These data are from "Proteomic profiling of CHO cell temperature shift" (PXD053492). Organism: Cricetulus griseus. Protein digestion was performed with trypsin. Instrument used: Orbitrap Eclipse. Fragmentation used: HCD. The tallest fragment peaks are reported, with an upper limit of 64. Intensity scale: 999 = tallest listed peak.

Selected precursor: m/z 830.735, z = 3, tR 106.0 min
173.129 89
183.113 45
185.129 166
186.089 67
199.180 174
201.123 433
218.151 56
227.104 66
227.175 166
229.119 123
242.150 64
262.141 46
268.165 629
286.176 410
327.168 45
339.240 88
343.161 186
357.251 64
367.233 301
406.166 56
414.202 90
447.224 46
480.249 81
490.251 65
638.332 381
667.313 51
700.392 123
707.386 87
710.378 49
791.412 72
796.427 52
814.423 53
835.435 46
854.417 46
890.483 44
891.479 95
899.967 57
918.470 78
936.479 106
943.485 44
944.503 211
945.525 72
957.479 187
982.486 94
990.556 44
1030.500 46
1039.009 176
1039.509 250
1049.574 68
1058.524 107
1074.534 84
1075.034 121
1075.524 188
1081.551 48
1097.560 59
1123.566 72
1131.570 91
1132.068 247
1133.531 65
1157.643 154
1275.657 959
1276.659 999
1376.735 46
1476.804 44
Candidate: DINAYN[+0.9840]GDEPTNKLPFPIIDDK, probable
Elemental formula: C111H168N26O39
Monoisotopic mass: 2489.1962 Da
Explained intensity: 25%
Bonds covered: 9 of 21
Neutral mass: 2489.183 Da
Stretches of unproven order: D1-I2, G7-L14, P15-F16, P17-I18, I19-D20, D21-K22
Peak annotations: 262.141 is y2; 490.251 is y4; 700.392 is y6; 944.503 is y8; 899.967 is y16²⁺; 957.479 is y17²⁺; 1039.009 is y18²⁺; 1074.534 is y19²⁺; 1131.570 is y20²⁺; 229.119 is b2; 343.161 is b3; 414.202 is b4; 1030.500 is y18-NH3²⁺; 201.123 is a2; 339.240 is internal KLP; 1039.509 is y18²⁺+i; 1075.034 is y19²⁺+i